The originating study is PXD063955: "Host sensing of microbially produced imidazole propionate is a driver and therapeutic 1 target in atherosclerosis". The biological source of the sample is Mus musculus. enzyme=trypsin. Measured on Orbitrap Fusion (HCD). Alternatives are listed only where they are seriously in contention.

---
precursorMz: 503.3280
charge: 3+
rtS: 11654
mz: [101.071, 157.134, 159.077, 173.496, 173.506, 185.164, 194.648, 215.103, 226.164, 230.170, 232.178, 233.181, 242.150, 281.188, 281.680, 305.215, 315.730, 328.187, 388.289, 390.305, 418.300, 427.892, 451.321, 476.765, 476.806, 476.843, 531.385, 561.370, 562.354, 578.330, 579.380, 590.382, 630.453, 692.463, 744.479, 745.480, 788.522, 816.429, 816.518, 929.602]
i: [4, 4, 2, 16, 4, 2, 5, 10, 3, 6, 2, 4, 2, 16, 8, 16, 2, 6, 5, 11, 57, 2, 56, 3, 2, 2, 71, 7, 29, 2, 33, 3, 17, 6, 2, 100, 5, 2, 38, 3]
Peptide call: (tmtpro)-ILVDALQK(tmtpro) 0.99
Modified residues: a TMTpro tag on the N-terminus and a TMTpro tag on K8
Formula: C57[13C]14H124N12[15N]4O18
Monoisotopic mass: 1506.9631 Da
Mass error: -0.6 ppm
Explained intensity: 85%
Backbone bonds with an ion: 7 of 7
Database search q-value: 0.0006
Protein: Renin receptor (Atp6ap2, Q9CYN9)
Residues: 240-247
Organism: Mus musculus
Order not shown by the fragments: none
Ions assigned:
ion	m/z
y1	451.321
y1++	226.164
y2	579.380
y3	692.463
b1	418.300
b2	531.385
b3	630.453
b4	745.480
b5	816.518
b6	929.602
y2-H2O	561.370
y2-NH3	562.354
y2-NH3++	281.680
a1	390.305
a5	788.522
internal VD	215.103
internal LQ	242.150
internal LVD	328.187
immonium Q	101.071
cleaved tag	305.215